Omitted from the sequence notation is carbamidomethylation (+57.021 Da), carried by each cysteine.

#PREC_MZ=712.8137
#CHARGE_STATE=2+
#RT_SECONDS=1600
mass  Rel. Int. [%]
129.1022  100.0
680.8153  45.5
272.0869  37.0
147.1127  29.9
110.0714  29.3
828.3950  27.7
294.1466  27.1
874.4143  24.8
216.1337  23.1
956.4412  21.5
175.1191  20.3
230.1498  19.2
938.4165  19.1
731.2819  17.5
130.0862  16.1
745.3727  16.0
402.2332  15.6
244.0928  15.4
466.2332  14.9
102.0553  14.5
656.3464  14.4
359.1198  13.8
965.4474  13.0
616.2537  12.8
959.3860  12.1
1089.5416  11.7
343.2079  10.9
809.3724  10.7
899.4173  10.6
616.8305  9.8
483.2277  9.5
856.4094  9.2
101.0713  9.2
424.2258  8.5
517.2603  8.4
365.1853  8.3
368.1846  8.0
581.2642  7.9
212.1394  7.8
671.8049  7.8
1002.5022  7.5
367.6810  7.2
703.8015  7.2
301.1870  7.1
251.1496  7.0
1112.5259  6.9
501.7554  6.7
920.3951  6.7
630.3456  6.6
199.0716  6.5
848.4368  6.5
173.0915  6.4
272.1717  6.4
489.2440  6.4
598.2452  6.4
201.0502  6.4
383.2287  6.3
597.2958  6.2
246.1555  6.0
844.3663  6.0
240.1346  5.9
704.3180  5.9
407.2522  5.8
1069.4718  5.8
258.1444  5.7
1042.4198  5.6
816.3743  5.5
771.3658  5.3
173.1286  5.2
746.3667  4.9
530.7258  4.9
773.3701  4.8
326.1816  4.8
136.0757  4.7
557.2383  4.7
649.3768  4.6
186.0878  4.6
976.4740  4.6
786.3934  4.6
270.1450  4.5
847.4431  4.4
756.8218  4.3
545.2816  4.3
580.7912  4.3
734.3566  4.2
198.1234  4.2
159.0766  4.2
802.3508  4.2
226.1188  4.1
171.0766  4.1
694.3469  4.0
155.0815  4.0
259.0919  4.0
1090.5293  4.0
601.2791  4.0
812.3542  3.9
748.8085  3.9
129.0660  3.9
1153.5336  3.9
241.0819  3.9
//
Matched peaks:
147.1127 y1
294.1466 y2
365.1853 y3
466.2332 y4
581.2642 y5
694.3469 y6
809.3724 y7
938.4165 y8
1153.5336 y10
201.0502 b2
272.0869 b3
359.1198 b4
616.2537 b6
731.2819 b7
844.3663 b8
959.3860 b9
530.7258 b10^2+
129.1022 y1-H2O
130.0862 y1-NH3
230.1498 y2-CH4SO
301.1870 y3-CH4SO
402.2332 y4-CH4SO
517.2603 y5-CH4SO
630.3456 y6-CH4SO
745.3727 y7-CH4SO
874.4143 y8-CH4SO
920.3951 y8-H2O
1089.5416 y10-CH4SO
598.2452 b6-H2O
1042.4198 b10-H2O
557.2383 b11-H2O^2+
244.0928 a3
816.3743 a8
680.8153 parent-CH4SO^2+
703.8015 parent-H2O^2+
102.0553 E immonium
Interpretation: (+27.99)-GDASKEDIDTAM(+15.99)K (probable)
Modifications: formylation on the N-terminus and oxidation on M12
Error: -0.6 ppm
Matched intensity: 54%
Bond coverage: 11 of 12
Protein: Hydroxyacyl-coenzyme A dehydrogenase, mitochondrial (HADH, Q16836)
Residues: 237-249
Taxon: Homo sapiens
Precursor neutral mass: 1423.613 Da

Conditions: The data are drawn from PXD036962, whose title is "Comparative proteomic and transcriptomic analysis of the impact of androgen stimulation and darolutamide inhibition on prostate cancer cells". The analysed material came from Homo sapiens. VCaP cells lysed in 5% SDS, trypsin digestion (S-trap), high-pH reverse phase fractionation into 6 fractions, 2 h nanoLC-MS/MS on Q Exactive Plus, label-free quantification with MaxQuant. Conditions of this sample: strain: VCaP; material: prostate cancer cell line. Protease: trypsin. Tandem mass spectra were obtained on Q Exactive Plus by means of HCD fragmentation.